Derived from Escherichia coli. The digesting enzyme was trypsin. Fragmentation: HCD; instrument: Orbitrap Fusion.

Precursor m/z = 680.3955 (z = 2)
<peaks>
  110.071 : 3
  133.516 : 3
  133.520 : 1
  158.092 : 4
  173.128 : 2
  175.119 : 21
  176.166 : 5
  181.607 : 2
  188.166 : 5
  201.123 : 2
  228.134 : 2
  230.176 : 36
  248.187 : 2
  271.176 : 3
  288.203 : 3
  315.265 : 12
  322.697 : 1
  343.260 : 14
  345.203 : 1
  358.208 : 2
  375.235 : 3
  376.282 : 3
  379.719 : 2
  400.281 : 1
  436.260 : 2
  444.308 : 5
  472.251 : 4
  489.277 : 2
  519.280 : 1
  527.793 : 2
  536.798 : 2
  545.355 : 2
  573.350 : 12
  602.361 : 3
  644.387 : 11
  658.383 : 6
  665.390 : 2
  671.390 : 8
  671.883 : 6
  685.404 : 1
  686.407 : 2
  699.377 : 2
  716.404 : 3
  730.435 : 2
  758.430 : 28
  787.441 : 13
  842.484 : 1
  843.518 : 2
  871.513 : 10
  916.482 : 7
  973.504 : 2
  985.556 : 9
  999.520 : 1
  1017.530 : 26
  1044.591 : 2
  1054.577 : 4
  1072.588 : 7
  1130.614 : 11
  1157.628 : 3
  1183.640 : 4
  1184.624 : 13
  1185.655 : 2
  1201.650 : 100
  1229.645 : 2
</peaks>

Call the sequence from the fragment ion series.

Precursor: m/z 680.3955; charge: 2+; neutral mass: 1358.776 Da.

Here is the y series, read from the C-terminus and starting from water plus a proton (19.018):
y1 175.119: +156.101 = R
y2 288.203: +113.084 = L/I
y3 375.235: +87.032 = S
y4 489.277: +114.042 = N
y5 602.361: +113.084 = L/I
y6 716.404: +114.043 = N
y7 787.441: +71.037 = A
y8 916.482: +129.041 = E
y9 1017.530: +101.048 = T
How far from the last y ion to MH+? 342.25 = L/I with the terminal +229.16

b ladder as read from the N-terminus, with a proton (1.007) as the base:
b1 343.260: +342.253 = L/I with the terminal +229.16
b2 444.308: +101.048 = T
b3 573.350: +129.042 = E
b4 644.387: +71.037 = A
b5 758.430: +114.043 = N
b6 871.513: +113.083 = L/I
b7 985.556: +114.043 = N
b8 1072.588: +87.032 = S
b9 1185.655: +113.067 = L/I
Last b ion to MH+ minus water: 156.12 = R

The spectrum matches (+229.16)-LTEANLNSLR, whose calculated mass is 1358.772 Da. The masses do not tell L from I, so that choice is not read from the ladders.

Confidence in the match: confident
Assignments:
158.092: y1-NH3
173.128: int. SL-CO
175.119: y1
201.123: int. SL
228.134: int. NL
271.176: y2-NH3
288.203: y2
315.265: a1
343.260: b1
358.208: y3-NH3
375.235: y3
444.308: b2
472.251: y4-NH3
489.277: y4
545.355: a3
573.350: b3
602.361: y5
644.387: b4
671.390: parent-H2O²⁺
671.883: parent-NH3²⁺
699.377: y6-NH3
716.404: y6
758.430: b5
787.441: y7
843.518: a6
871.513: b6
916.482: y8
985.556: b7
999.520: y9-H2O
1017.530: y9
1044.591: a8
1054.577: b8-H2O
1072.588: b8
1185.655: b9